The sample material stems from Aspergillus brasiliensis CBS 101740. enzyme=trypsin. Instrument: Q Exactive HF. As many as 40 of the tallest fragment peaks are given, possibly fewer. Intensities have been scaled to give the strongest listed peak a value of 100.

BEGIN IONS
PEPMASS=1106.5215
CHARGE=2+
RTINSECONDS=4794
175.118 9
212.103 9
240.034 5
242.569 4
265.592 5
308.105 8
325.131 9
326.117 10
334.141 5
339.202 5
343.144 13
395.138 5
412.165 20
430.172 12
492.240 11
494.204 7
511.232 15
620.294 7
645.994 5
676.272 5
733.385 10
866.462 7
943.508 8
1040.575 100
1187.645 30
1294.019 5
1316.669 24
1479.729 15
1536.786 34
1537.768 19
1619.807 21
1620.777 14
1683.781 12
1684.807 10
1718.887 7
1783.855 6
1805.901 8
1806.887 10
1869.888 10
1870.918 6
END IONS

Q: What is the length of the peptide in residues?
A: The peptide is 19 residues long.

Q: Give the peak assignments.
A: 175.118 = y1 +R; 492.240 = y4 +TTD; 620.294 = y5 +Q; 733.385 = y6 +L; 943.508 = y8 +PL; 1040.575 = y9 +P; 1187.645 = y10 +F; 1316.669 = y11 +E; 1479.729 = y12 +Y; 1536.786 = y13 +G; 1683.781 = y14 +M(ox); 1869.888 = y16 +SV; 212.103 = b2 +NP; 343.144 = b3 +M; 430.172 = b4 +S; 676.272 = b6 +VM(ox); 1619.807 = y14-CH4SO; 1805.901 = y16-CH4SO; 325.131 = b3-H2O; 326.117 = b3-NH3; 412.165 = b4-H2O; 511.232 = b5-H2O; 334.141 = SVM(ox) internal

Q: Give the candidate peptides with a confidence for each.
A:
1. NPMSVM(ox)GYEFPPLLQTTDR, probability 99%

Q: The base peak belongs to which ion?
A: The peak at m/z 1040.575 is the ion y9, which here means the last 9 residues (PPLLQTTDR), charge 1+.

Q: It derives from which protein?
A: Peptidase metallopeptidase domain-containing protein (ASPBRDRAFT_36076, A0A1L9UZ32), residues 230 to 248.

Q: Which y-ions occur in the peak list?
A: y1, y4, y5, y6, y8, y9, y10, y11, y12, y13, y14 and y16.